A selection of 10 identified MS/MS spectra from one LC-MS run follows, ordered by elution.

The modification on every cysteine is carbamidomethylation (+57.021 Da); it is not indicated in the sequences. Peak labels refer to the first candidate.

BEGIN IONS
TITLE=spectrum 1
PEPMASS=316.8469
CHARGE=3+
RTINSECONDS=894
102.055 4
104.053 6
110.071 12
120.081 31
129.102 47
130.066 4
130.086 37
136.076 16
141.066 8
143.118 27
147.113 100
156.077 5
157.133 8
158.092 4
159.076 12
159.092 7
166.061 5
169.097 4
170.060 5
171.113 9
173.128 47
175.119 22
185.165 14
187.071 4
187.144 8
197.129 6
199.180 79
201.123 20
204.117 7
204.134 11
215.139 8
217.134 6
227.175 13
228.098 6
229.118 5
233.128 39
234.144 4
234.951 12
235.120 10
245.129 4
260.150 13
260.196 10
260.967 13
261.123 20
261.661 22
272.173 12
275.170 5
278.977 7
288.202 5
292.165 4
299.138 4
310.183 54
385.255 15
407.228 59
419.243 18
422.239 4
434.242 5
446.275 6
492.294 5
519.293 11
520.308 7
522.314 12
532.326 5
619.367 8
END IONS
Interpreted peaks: 310.183 [y5 2+], 175.119 [y1], 261.661 [y4 2+], 385.255 [y3], 272.173 [y2], 110.071 [H immonium], 522.314 [y4], 619.367 [y5], 215.139 [b2], 187.144 [a2], 197.129 [b2-H2O], 158.092 [y1-NH3]
Match: ITDPHLPR
Reliability: 99%
Molecular formula: C42H69N13O12; Precursor error: +0.0 ppm

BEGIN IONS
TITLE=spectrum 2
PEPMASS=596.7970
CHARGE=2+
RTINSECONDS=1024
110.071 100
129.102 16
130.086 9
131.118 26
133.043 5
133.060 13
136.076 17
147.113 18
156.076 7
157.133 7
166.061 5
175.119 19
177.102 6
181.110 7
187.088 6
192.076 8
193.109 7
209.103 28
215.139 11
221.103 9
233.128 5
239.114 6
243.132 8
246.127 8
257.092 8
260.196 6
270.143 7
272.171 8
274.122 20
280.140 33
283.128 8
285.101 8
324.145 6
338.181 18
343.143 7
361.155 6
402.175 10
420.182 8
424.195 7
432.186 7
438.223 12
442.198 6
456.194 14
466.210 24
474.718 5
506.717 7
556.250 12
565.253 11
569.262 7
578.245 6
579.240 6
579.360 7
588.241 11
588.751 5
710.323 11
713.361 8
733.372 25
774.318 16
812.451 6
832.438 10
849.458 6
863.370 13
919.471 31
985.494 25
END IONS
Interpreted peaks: 919.471 [y9], 733.372 [y7], 274.122 [b2], 147.113 [y1], 129.102 [y1-H2O], 556.250 [b6-H2O], 832.438 [y8], 130.086 [y1-NH3], 246.127 [a2], 343.143 [b3-H2O], 361.155 [b3], 260.196 [y2], 133.043 [C(cam) immonium]
Match: LCSVGGETELK
Reliability: 99%
Molecular formula: C49H85N13O19S; Precursor error: -0.9 ppm

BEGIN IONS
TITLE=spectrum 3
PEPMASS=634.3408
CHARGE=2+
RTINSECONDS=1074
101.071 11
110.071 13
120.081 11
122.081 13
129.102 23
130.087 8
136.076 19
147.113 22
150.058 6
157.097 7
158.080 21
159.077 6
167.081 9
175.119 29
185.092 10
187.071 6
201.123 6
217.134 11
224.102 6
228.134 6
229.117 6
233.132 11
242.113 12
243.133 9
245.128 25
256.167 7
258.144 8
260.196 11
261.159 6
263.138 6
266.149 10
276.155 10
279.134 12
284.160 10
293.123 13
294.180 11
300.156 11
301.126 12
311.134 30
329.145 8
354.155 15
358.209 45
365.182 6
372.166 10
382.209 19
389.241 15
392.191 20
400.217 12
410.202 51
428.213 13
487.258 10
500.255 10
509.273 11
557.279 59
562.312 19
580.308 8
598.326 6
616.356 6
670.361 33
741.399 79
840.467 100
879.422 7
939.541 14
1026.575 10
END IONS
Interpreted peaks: 840.467 [y8], 741.399 [y7], 557.279 [y5], 410.202 [b5-H2O], 670.361 [y6], 311.134 [b4-H2O], 175.119 [y1], 562.312 [y11 2+], 939.541 [y9], 428.213 [b5], 110.071 [H immonium], 400.217 [a5], 242.113 [b3], 509.273 [b6-H2O], 266.149 [int. PSV-H2O], 185.092 [int. PS], 500.255 [y4], 1026.575 [y10], 284.160 [int. PSV], 167.081 [int. PS-H2O], 258.144 [int. LGS], 329.145 [b4], 580.308 [b7-H2O], 157.097 [int. PS-CO], 224.102 [b3-H2O]
Match: SGPSVVALGSTHR
Reliability: 99%
Molecular formula: C53H90N18O18; Precursor error: -0.8 ppm

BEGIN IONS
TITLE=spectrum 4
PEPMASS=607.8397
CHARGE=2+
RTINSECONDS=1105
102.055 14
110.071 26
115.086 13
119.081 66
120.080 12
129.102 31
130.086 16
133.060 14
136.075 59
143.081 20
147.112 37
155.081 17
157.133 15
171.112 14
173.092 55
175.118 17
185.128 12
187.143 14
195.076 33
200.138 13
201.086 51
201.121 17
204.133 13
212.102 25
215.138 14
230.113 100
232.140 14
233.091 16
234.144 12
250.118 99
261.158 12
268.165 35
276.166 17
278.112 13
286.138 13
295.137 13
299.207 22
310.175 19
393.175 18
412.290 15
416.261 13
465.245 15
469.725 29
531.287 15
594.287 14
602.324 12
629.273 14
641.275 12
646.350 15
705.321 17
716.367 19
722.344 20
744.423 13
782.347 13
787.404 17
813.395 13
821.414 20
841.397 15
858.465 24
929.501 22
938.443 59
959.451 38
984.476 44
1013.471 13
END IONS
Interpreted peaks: 173.092 [b2], 147.112 [y1], 268.165 [b3-H2O], 129.102 [y1-H2O], 858.465 [y8], 929.501 [y9], 155.081 [b2-H2O], 130.086 [y1-NH3], 744.423 [y7]
Match: ATLANGQDVVVK
Reliability: 90%
Molecular formula: C52H91N15O18; Precursor error: -1.5 ppm
Looks chimeric with: TQYVQENFGK [z=2] - 204.133 [y2], 230.113 [b2], 393.175 [b3], 465.245 [y4], 594.287 [y5], 722.344 [y6], 821.414 [y7], 984.476 [y8]

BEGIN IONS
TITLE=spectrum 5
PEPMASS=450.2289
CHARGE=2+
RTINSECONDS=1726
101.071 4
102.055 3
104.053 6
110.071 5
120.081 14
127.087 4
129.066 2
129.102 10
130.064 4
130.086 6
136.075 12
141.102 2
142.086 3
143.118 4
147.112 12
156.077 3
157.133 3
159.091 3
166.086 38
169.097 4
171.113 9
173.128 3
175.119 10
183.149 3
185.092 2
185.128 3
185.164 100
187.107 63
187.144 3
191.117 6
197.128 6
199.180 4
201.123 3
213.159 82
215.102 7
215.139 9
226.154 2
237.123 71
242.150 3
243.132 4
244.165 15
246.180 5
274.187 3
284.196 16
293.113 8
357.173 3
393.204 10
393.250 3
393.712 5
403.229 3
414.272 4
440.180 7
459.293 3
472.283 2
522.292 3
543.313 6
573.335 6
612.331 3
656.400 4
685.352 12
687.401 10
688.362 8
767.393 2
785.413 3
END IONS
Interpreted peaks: 187.107 [a2], 120.081 [F immonium], 147.112 [y1], 685.352 [y5], 136.075 [Y immonium], 129.102 [y1-H2O], 215.102 [b2], 440.180 [int. YEF], 130.086 [y1-NH3], 246.180 [y2], 102.055 [E immonium], 522.292 [y4], 393.250 [y3], 767.393 [y6-NH3]
Match: DVYEFVK
Reliability: 95%
Molecular formula: C43H62N8O13; Precursor error: -0.4 ppm

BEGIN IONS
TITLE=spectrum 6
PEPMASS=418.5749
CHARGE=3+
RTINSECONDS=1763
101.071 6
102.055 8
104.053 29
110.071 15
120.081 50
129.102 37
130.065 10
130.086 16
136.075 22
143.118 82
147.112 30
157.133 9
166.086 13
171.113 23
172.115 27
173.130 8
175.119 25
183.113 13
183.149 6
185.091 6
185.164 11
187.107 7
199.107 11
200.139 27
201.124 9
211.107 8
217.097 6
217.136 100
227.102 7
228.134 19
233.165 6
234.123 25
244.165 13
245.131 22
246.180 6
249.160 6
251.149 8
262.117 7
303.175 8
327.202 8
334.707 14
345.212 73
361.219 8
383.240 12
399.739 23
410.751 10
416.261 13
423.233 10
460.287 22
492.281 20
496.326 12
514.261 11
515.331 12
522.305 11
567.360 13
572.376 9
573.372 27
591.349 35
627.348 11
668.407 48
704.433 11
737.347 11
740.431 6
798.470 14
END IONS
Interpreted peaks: 129.102 [y1-H2O], 147.112 [y1], 200.139 [a2], 399.739 [y7 2+], 228.134 [b2], 130.086 [y1-NH3], 798.470 [y7], 244.165 [y2], 572.376 [y5], 211.107 [b2-NH3], 102.055 [E immonium]
Match: INIDPESLKPK
Reliability: 90%
Molecular formula: C56H96N14O18; Precursor error: +0.1 ppm

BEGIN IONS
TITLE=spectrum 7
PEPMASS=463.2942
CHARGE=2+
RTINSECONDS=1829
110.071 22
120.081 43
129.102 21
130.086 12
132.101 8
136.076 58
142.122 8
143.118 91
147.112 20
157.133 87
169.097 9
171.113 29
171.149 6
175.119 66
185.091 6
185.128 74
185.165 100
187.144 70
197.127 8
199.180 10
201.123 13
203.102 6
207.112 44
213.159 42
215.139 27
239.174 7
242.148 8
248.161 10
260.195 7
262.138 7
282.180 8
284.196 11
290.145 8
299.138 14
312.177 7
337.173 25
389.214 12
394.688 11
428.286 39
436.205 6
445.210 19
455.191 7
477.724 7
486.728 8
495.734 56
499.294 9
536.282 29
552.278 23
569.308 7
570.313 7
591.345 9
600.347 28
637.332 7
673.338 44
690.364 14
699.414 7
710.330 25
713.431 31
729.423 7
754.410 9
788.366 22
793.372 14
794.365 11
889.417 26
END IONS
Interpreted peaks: 185.165 [a2], 175.119 [y1], 213.159 [b2], 713.431 [y6], 600.347 [y5], 499.294 [y4]
Match: VLITLNPR
Reliability: 95%
Molecular formula: C42H76N12O11; Precursor error: -1.9 ppm
Looks chimeric with: LAVITTDHFVDR [z=3] - 185.128 [b2], 284.196 [b3], 290.145 [y2], 389.214 [y3], 536.282 [y4], 673.338 [y5], 788.366 [y6], 889.417 [y7]

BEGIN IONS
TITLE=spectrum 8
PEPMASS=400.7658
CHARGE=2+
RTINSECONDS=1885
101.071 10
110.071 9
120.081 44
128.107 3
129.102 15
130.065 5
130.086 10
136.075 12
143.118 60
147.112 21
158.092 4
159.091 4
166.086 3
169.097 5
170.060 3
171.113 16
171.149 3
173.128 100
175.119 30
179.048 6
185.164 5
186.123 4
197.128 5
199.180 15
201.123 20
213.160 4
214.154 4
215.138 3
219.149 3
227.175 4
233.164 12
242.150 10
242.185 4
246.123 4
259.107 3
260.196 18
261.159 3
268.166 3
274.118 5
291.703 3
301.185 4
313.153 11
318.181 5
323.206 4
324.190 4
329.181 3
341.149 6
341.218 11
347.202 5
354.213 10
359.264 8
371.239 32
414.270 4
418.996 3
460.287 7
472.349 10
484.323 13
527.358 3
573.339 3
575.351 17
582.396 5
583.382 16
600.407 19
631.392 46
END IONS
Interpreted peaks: 173.128 [a2], 147.112 [y1], 201.123 [b2], 600.407 [y5], 260.196 [y2], 583.382 [y5-NH3], 129.102 [y1-H2O], 341.218 [int. QLV], 130.086 [y1-NH3], 101.071 [Q immonium], 472.349 [y4], 359.264 [y3], 301.185 [a3], 242.185 [y2-H2O], 329.181 [b3]
Match: SLQLVLK
Reliability: 99%
Molecular formula: C37H69N9O10; Precursor error: +0.4 ppm

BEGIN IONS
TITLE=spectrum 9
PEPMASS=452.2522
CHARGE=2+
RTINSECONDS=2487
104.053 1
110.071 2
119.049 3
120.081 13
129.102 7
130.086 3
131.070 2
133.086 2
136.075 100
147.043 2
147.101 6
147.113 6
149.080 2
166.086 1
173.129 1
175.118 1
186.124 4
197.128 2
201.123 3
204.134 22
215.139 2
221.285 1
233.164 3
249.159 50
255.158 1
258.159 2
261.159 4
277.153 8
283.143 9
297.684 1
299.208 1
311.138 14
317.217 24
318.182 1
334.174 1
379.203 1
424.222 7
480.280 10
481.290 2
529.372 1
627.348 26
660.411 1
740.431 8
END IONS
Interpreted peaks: 136.075 [Y immonium], 249.159 [a2], 627.348 [y5], 317.217 [y3], 204.134 [y2], 311.138 [int. FY], 120.081 [F immonium], 480.280 [y4], 283.143 [int. FY-CO], 277.153 [b2], 740.431 [y6], 129.102 [y1-H2O], 424.222 [b3], 147.113 [y1], 186.124 [y2-H2O], 261.159 [int. LF], 130.086 [y1-NH3], 233.164 [int. LF-CO], 334.174 [int. YLG], 299.208 [y3-H2O]
Match: YLFYLGK
Reliability: 99%
Molecular formula: C47H66N8O10; Precursor error: -0.4 ppm

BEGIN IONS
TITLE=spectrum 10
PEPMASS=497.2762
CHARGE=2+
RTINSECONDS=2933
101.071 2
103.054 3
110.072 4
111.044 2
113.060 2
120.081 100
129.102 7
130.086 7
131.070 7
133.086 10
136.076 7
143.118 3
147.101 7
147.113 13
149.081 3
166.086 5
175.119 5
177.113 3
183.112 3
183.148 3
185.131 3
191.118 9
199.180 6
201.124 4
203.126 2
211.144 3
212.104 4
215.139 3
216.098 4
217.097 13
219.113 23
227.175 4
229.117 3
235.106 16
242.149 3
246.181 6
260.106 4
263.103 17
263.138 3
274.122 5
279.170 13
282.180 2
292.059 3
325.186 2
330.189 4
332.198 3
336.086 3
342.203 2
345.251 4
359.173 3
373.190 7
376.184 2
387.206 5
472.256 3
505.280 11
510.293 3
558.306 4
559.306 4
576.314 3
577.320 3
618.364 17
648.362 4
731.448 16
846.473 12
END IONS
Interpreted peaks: 120.081 [F immonium], 263.103 [b2], 618.364 [y5], 235.106 [a2], 731.448 [y6], 147.113 [y1], 846.473 [y7], 505.280 [y4], 130.086 [y1-NH3], 129.102 [y1-H2O], 373.190 [int. LCV], 246.181 [y2], 199.180 [int. IL-CO], 387.206 [int. ILC], 274.122 [int. LC], 201.124 [int. DI-CO], 345.251 [y3], 227.175 [int. IL], 260.106 [int. CV], 229.117 [int. DI], 359.173 [int. CVV], 472.256 [int. LCVV], 376.184 [b3], 342.203 [int. DIL]
Match: FDILCVVK
Reliability: 99%
Molecular formula: C46H76N10O12S; Precursor error: +1.4 ppm

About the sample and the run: Origin (species): Arabidopsis thaliana. Recorded for this sample: material: anthers; time: flower stage 12-15; genotype: QQS overexpression (35S:QQS-GFP); extract: anti-GFP immunoprecipitation. Cleaved with trypsin. MS2 spectra: HCD, acquired on LTQ.